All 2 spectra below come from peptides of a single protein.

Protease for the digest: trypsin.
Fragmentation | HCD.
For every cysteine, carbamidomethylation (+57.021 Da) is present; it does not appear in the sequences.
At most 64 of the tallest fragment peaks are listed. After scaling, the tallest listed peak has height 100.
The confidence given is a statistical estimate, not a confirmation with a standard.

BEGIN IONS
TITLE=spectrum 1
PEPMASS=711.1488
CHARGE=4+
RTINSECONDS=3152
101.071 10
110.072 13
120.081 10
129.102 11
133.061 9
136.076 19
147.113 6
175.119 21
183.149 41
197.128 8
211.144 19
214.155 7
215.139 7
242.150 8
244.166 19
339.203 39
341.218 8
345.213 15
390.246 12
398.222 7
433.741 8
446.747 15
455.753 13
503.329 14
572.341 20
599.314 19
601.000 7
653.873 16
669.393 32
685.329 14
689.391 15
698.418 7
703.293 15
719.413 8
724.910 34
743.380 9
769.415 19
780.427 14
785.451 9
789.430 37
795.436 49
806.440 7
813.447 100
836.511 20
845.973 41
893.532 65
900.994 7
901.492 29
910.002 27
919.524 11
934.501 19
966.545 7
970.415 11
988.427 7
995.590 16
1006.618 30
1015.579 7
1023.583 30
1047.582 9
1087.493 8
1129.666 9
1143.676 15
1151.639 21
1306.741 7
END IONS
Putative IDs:
1. DVRDILTPIQIEAAYHLGPHVISKR (confidence 99%)
Peaks accounted for:
y1: 175.119
y3: 390.246
y4: 503.329
y7: 836.511
y8: 893.532
y9: 1006.618
y10: 1143.676
y10++: 572.341
y11: 1306.741
y11++: 653.873
y12++: 689.391
y13++: 724.910
y14++: 789.430
y15++: 845.973
y16++: 910.002
y17++: 966.545
b5: 599.314
b7: 813.447
b8++: 455.753
b9: 1023.583
b10: 1151.639
b21+++: 780.427
y16-H2O++: 900.994
y16-NH3++: 901.492
b7-H2O: 795.436
b7-H2O++: 398.222
b8-H2O++: 446.747
a7: 785.451
a9: 995.590
internal-PI-CO: 183.149
internal-LT-H2O: 197.128
internal-PI: 211.144
internal-IQ-CO: 214.155
internal-LT: 215.139
internal-IQ: 242.150
internal-PIQ: 339.203
immonium Q: 101.071
immonium H: 110.072
immonium Y: 136.076

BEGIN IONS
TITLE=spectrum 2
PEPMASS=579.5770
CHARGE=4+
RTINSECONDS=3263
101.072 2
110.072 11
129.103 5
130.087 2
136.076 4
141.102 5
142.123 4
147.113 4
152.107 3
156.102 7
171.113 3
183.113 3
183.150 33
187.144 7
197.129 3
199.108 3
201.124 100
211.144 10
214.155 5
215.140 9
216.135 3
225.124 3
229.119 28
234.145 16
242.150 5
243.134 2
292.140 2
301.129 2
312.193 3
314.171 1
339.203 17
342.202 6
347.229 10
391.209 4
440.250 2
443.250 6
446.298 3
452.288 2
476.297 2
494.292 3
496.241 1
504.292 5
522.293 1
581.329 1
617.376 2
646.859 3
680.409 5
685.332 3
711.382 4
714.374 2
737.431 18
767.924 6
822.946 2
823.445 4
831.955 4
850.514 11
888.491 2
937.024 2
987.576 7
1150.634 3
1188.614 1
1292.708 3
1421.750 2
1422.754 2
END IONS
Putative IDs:
1. DILTPIQIEAAYHLGPHVISK (confidence 99%)
Peaks accounted for:
y1: 147.113
y2: 234.145
y3: 347.229
y4: 446.298
y6: 680.409
y7: 737.431
y8: 850.514
y9: 987.576
y9++: 494.292
y10: 1150.634
y12: 1292.708
y12++: 646.859
y13: 1421.750
y13++: 711.382
y14++: 767.924
y15++: 831.955
y16++: 888.491
y17++: 937.024
b2: 229.119
b3: 342.202
b4: 443.250
y1-H2O: 129.103
y1-NH3: 130.087
y2-H2O: 216.135
y4-NH3++: 215.140
y15-H2O++: 822.946
y15-NH3++: 823.445
b5-H2O: 522.293
a2: 201.124
internal-LG: 171.113
internal-PI-CO: 183.150
internal-TP: 199.108
internal-PI: 211.144
internal-IQ-CO: 214.155
internal-IE-H2O: 225.124
internal-IQ: 242.150
internal-IE: 243.134
internal-GPH: 292.140
internal-YH: 301.129
internal-LTP: 312.193
internal-IEA: 314.171
internal-PIQ: 339.203
internal-GPHV: 391.209
internal-TPIQ: 440.250
internal-PIQI: 452.288
internal-PIQIE: 581.329
immonium Q: 101.072
immonium H: 110.072
immonium Y: 136.076
y13 isotope: 1422.754

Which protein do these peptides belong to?
Integrin alpha-4 (ITGA4, P13612, Homo sapiens).

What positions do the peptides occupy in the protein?
DVRDILTPIQIEAAYHLGPHVISKR (567-591), DILTPIQIEAAYHLGPHVISK (570-590).

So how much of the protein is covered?
25 of 1032 residues, which is 2%.